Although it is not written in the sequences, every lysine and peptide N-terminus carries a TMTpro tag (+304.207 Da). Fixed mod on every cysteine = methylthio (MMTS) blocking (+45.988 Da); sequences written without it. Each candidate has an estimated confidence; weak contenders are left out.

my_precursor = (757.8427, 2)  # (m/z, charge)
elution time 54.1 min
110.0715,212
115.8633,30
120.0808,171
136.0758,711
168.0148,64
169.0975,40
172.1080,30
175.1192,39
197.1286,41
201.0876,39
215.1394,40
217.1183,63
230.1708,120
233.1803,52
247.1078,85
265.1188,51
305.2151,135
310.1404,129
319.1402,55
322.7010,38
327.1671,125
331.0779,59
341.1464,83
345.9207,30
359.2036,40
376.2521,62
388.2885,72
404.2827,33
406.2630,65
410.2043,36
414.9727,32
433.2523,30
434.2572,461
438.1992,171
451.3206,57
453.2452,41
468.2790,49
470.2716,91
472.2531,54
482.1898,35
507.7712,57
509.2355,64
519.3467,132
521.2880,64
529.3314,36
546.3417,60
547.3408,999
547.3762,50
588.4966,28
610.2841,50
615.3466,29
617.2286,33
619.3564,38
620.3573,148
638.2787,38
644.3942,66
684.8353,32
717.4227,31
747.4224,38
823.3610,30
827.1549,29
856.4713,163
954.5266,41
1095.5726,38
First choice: ELPPDQAEYC
Chance of being right: 0.98
Modified residues: only the fixed ones; Calculated mass: 1513.6754 Da; Bond coverage: 6 of 9; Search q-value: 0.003; Measured neutral mass: 1513.671 Da; Residues whose order the peaks leave open: P4-D5, Q6-E8
Peak labels: 168.0148 -> y1 +C, 331.0779 -> y2 +Y, 434.2572 -> b1 +E, 547.3408 -> b2 +L, 644.3942 -> b3 +P, 856.4713 -> b5 +PD, 529.3314 -> b2-H2O, 406.2630 -> a1, 519.3467 -> a2, 201.0876 -> int. AE, 310.1404 -> int. PPD, 341.1464 -> int. PDQ, 438.1992 -> int. PPDQ, 509.2355 -> int. PPDQA, 638.2787 -> int. PPDQAE, 136.0758 -> Imm-Y, 305.2151 -> tag ion

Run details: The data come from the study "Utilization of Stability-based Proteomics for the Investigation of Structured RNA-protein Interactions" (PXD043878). Sample source (organism): Homo sapiens. Recorded for this sample: strain: LNCaP; material: nuclear lysate. The peptides result from digestion with trypsin. The instrument was Orbitrap Exploris 480, and the fragmentation method was HCD.